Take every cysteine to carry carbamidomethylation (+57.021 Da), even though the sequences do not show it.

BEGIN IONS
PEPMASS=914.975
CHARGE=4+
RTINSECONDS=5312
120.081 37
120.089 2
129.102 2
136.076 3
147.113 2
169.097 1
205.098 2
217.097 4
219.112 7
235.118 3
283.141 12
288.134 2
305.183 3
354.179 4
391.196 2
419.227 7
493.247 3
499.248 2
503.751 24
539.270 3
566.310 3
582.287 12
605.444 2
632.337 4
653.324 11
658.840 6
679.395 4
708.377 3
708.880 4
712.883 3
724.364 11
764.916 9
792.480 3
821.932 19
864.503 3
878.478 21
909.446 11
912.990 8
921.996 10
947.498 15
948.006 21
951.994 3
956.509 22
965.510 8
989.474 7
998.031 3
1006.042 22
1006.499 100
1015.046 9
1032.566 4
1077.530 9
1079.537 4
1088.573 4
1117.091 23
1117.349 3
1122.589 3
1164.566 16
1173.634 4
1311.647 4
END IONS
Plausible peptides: {"AFLPHLIASGDGHVINISSVFGLFSAPGQAAYNSAK": "99%"}
Formula: C168H254N44O48
Matched intensity: 86%
Bond coverage: 26 of 35
Fragment annotation: 147.113 y1; 305.183 y3; 419.227 y4; 582.287 y5; 653.324 y6; 724.364 y7; 909.446 y9; 1006.499 y10; 503.751 y10²⁺; 1077.530 y11; 539.270 y11²⁺; 1164.566 y12; 1311.647 y13; 219.112 b2; 566.310 b5; 679.395 b6; 792.480 b7; 1122.589 b11; 658.840 b13²⁺; 708.377 b14²⁺; 764.916 b15²⁺; 821.932 b16²⁺; 878.478 b17²⁺; 921.996 b18²⁺; 965.510 b19²⁺; 1015.046 b20²⁺; 1088.573 b21²⁺; 1117.091 b22²⁺; 1173.634 b23²⁺; 129.102 y1-H2O; 989.474 y10-NH3; 912.990 b18-H2O²⁺; 956.509 b19-H2O²⁺; 1006.042 b20-H2O²⁺; 169.097 internal AP; 205.098 internal FG; 235.118 internal PH; 283.141 internal PGQ; 354.179 internal APGQ; 391.196 internal SVFG; 120.081 Imm-F; 136.076 Imm-Y; 708.880 b14²⁺ M+1

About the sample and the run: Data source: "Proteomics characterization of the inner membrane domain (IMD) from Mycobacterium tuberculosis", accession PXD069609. Sample source (organism): Mycobacterium tuberculosis TBR27. Sample conditions: material: inner membrane domain fraction; medium: Middlebrook 7H9 with OADC. The proteins had been digested by trypsin. Instrument of acquisition: Q Exactive.